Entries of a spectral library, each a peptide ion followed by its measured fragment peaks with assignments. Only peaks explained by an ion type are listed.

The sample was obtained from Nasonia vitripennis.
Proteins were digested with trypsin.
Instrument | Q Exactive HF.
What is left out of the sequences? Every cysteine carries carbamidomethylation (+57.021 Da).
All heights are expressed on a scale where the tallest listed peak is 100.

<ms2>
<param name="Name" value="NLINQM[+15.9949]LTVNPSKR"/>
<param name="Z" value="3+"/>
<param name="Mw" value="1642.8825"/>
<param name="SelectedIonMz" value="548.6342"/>
<mz_values>175.12 200.14 228.13 341.22 390.15 437.25 487.30 586.81 601.34 652.34 676.88 700.41 708.88 801.46 914.54 1061.57</mz_values>
<intensity_values>35 100 37 12 8 18 35 9 28 24 16 21 21 34 21 9</intensity_values>
<annotation>"y1" "a2" "b2" "b3" "NQM[+15.9949] internal" "b4-H2O" "y4" "y10-NH3++" "y5" "y11++" "y12-CH4SO++" "y6" "y12++" "y7" "y8" "y9"</annotation>
</ms2>
How sure: very high, 99%

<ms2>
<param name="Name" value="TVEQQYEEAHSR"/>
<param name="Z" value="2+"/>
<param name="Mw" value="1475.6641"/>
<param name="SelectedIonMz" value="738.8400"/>
<mz_values>136.08 173.13 175.12 183.11 201.12 229.12 240.10 257.12 258.11 262.15 330.17 368.15 386.17 399.21 458.22 470.25 501.23 501.72 565.25 565.75 574.26 581.27 586.28 599.29 629.77 638.78 688.31 710.32 728.33 730.32 891.39 1001.45 1002.43 1019.45 1129.51 1130.49 1147.51 1258.53 1276.55</mz_values>
<intensity_values>3 100 11 3 47 2 26 10 15 21 14 13 6 21 8 24 3 9 16 23 4 2 6 27 21 17 4 4 37 9 73 7 13 45 3 12 26 9 38</intensity_values>
<annotation>"immonium Y" "a2" "y1" "b2-H2O" "b2" "VE internal" "EQ-H2O internal" "QQ internal" "EQ internal" "y2" "b3" "EQQ-H2O internal" "EQQ internal" "y3" "b4" "y4" "y8-H2O++" "y8-NH3++" "y9-H2O++" "y9-NH3++" "y9++" "y5-H2O" "b5" "y5" "y10-H2O++" "y10++" "y11++" "y6-H2O" "y6" "precursor-NH3++" "y7" "y8-H2O" "y8-NH3" "y8" "y9-H2O" "y9-NH3" "y9" "y10-H2O" "y10"</annotation>
</ms2>
How sure: very high, 99%

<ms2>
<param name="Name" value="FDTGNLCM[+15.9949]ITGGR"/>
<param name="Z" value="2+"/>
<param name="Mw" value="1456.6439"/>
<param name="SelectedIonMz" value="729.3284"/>
<mz_values>120.08 175.12 232.14 235.11 254.15 263.10 272.16 273.12 289.16 386.20 390.21 503.29 518.18 650.33 746.36 810.36 859.45 923.44 1030.51 1094.50</mz_values>
<intensity_values>100 24 8 13 11 31 44 10 39 13 52 11 9 29 42 50 14 13 8 11</intensity_values>
<annotation>"immonium F" "y1" "y2" "a2" "ITG-H2O internal" "b2" "ITG internal" "TGN internal" "y3" "TGNL internal" "y4" "y5" "b5-NH3" "y6" "y7-CH4SO" "y7" "y8-CH4SO" "y8" "y10-CH4SO" "y10"</annotation>
</ms2>
How sure: very high, 99%

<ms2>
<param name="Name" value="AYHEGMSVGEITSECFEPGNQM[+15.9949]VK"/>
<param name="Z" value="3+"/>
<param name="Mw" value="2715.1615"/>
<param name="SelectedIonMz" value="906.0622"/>
<mz_values>395.20 397.18 437.14 501.20 558.23 638.28 689.27 692.33 725.39 776.29 789.39 857.36 875.36 900.41 918.43 1061.44 1065.49 1173.01 1174.51 1225.53 1275.57 1473.62 1491.62 1927.79</mz_values>
<intensity_values>22 3 11 4 3 5 6 6 33 4 100 10 5 13 17 34 15 4 22 13 4 5 5 10</intensity_values>
<annotation>"y7++" "PGNQ internal" "ECF internal" "b4" "b5" "b12++" "b6" "y6" "y7-CH4SO" "b7" "y7" "b8-H2O" "b8" "y8-H2O" "y8" "b10" "y9" "y21++" "b11" "y10" "b12" "b14-H2O" "b14" "b17"</annotation>
</ms2>
How sure: very high, 99%

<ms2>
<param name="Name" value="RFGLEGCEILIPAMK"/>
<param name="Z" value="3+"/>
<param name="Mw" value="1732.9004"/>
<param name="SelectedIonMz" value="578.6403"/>
<mz_values>120.08 129.10 130.09 133.04 147.11 169.10 199.18 215.14 227.18 243.13 278.15 300.13 330.67 347.10 349.19 446.24 474.28 475.21 559.33 575.33 603.32 660.35 672.41 785.49 792.38 820.37 914.53 921.42 949.42 1062.51 1175.58</mz_values>
<intensity_values>21 25 9 8 14 10 15 5 10 2 15 10 2 5 5 100 21 4 31 3 25 21 41 16 7 16 6 17 52 13 8</intensity_values>
<annotation>"immonium F" "y1-H2O" "y1-NH3" "immonium C(cam)" "y1" "PA internal" "IL-CO internal" "LE-CO internal" "IL internal" "LE internal" "y2" "PAM internal" "b6++" "EGC internal" "y3" "y4" "b4" "b8++" "y5" "a5" "b5" "b6" "y6" "y7" "a7" "b7" "y8" "a8" "b8" "b9" "b10"</annotation>
</ms2>
How sure: very high, 99%

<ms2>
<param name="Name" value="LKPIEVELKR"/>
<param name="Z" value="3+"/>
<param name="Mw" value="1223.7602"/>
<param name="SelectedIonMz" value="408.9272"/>
<mz_values>86.10 102.05 175.12 200.14 242.18 340.19 416.30 492.30 545.34 644.41 773.45 886.53</mz_values>
<intensity_values>100 9 30 5 10 10 4 38 9 10 43 14</intensity_values>
<annotation>"immonium L/I" "immonium E" "y1" "y3-NH3++" "b2" "PIE internal" "y3" "y8++" "y4" "y5" "y6" "y7"</annotation>
</ms2>
How sure: very high, 99%